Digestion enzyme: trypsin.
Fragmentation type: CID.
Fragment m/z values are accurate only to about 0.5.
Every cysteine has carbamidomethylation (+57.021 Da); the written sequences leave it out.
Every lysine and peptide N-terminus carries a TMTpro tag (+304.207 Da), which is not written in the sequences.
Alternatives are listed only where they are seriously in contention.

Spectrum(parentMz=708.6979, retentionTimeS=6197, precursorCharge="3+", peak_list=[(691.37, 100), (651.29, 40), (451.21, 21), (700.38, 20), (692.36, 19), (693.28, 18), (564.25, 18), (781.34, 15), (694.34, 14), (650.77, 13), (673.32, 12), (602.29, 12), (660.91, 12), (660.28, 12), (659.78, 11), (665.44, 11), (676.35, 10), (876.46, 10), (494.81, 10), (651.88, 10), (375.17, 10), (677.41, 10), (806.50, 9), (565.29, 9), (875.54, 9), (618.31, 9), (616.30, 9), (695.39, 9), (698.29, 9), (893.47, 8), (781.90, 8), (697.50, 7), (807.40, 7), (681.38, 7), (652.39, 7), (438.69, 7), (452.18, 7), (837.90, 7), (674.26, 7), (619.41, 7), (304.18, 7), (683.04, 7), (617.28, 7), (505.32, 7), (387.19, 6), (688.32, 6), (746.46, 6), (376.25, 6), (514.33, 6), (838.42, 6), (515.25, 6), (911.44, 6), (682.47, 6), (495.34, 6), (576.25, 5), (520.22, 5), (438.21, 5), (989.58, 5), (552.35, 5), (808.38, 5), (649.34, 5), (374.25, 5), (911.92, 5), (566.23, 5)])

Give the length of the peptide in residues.
Its length is 15 residues.

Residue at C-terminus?
It is arginine (R).

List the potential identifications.
AEIQELDQSLELM(ox)ER (99%)

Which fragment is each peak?
| m/z | ion |
|---|---|
| 651.29 | b9-H2O^2+ |
| 451.21 | y3 |
| 564.25 | y4 |
| 659.78 | b9^2+ |
| 676.35 | y5-NH3 |
| 876.46 | y7-NH3 |
| 806.50 | y6 |
| 565.29 | y4 isotope |
| 875.54 | b5 |
| 618.31 | b3 |
| 616.30 | b8^2+ or y10-H2O^2+ |
| 893.47 | y7 |
| 452.18 | y3 isotope |
| 304.18 | y2 |
| 505.32 | b2 |
| 746.46 | b4 |
| 552.35 | b7^2+ |

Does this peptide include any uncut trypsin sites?
No site was missed.

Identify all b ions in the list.
b2, b3, b4, b5, b7 and b9.